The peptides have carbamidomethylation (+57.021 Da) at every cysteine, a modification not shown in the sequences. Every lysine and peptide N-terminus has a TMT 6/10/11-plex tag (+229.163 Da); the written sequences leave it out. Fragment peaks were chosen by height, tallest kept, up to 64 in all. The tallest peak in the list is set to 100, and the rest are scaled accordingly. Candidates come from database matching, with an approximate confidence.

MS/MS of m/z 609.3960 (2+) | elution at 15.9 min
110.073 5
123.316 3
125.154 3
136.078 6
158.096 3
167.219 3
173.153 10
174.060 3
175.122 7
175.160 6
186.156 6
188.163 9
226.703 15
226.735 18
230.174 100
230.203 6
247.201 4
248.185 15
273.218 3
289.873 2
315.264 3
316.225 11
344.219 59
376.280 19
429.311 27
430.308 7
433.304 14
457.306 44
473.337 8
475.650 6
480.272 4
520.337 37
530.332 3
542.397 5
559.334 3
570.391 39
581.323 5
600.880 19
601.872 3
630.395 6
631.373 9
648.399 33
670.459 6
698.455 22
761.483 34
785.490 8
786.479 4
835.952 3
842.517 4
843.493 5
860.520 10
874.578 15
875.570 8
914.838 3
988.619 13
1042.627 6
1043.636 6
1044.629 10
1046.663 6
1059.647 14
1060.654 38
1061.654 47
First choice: NLLQSGK
Est. probability: 99%
PTMs: only the fixed ones; Formula: C48[13C]8H98N12[15N]2O15; Intensity explained: 62%; Backbone bonds with an ion: 6 of 6; Neutral mass: 1216.777 Da; Order not shown by the fragments: none
Interpreted peaks:
m/z 230.174: tag ion
m/z 316.225: a1
m/z 344.219: b1
m/z 376.280: y1
m/z 429.311: a2
m/z 430.308: a2 iso1
m/z 433.304: y2
m/z 457.306: b2
m/z 520.337: y3
m/z 542.397: a3
m/z 570.391: b3
m/z 600.880: precursor-17(2+)
m/z 630.395: y4-18
m/z 631.373: y4-17
m/z 648.399: y4
m/z 670.459: a4
m/z 698.455: b4
m/z 761.483: y5
m/z 785.490: b5
m/z 842.517: b6
m/z 874.578: y6
m/z 875.570: y6 iso1

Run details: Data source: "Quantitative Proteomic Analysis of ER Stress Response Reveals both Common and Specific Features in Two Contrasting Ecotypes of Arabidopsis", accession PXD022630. Sample: Arabidopsis thaliana. The study compares the proteome response to endoplasmic reticulum stress, induced by tunicamycin, in seedlings of two Arabidopsis ecotypes (Col and Ler) differing in stress sensitivity, with a bzip28 bzip60 double mutant in the Col background as a further control. Untreated and treated seedlings were analysed in three biological replicates using TMT isobaric labelling, so each run holds a mix of conditions. The sample: material: whole seedlings. Digestion protease: trypsin. Which instrument and fragmentation? Q Exactive and HCD.